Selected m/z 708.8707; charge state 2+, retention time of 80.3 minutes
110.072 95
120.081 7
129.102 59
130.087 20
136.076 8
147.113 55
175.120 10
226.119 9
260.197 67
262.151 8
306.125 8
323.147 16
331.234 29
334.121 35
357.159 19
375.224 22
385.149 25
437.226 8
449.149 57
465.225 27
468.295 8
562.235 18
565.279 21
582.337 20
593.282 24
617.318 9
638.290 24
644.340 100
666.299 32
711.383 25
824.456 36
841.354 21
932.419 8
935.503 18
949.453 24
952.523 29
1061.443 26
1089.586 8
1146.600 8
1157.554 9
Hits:
* [Carbamyl]-LNGHQLENHALK, almost certain
PTMs: carbamylation on the N-terminus | Elemental formula: C60H97N21O19 | Theoretical neutral mass: 1415.7270 Da | Matched intensity: 56% | Backbone bonds with an ion: 10 of 11 | Measured neutral mass: 1415.727 Da | Residues whose order the peaks leave open: L1-N2
Fragment annotation: 110.07 (imm H) | 129.10 (a1) | 130.09 (y1-NH3) | 147.11 (y1) | 260.20 (y2) | 323.15 (internal GHQ) | 331.23 (y3) | 437.23 (a4) | 465.23 (b4) | 468.30 (y4) | 582.34 (y5) | 593.28 (b5) | 711.38 (y6) | 824.46 (y7) | 932.42 (b8-NH3) | 935.50 (y8-NH3) | 949.45 (b8) | 952.52 (y8) | 1089.59 (y9) | 1146.60 (y10) | 1157.55 (b10)

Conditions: The sample was taken from Homo sapiens. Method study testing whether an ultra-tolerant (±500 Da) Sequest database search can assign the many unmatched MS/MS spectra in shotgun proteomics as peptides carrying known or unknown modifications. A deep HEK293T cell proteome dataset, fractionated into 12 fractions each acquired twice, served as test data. Protease used: trypsin. Fragmentation was carried out by HCD.